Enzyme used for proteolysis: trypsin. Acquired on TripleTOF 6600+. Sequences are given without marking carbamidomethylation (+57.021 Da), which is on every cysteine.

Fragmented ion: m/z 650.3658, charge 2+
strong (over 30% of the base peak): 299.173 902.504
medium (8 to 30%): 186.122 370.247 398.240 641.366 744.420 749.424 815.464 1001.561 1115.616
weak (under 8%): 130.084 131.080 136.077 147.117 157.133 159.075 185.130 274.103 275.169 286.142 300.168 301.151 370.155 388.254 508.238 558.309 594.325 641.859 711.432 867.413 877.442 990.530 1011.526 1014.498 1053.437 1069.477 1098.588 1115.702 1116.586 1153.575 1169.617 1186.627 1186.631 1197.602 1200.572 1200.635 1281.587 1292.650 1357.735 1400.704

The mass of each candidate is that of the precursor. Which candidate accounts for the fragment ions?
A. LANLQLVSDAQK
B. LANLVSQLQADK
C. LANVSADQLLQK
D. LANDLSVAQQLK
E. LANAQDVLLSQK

C, peptide LANVSADQLLQK.

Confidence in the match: 0.99
Interpreted peaks: y8+ 902.504, b3+ 299.173, y9+ 1001.561, y7+ 815.464, y10+ 1115.616, y3-H2O+ 370.247, y6+ 744.420, b4+ 398.240, precursor-H2O++ 641.366, y11+ 1186.631, b2+ 185.130, y3+ 388.254, y10++ 558.309, y1-NH3+ 130.084, precursor-NH3++ 641.859, y10-NH3+ 1098.588, a2+ 157.133, int SAD 274.103, y2+ 275.169, int NVS 301.151, y11-NH3+ 1169.617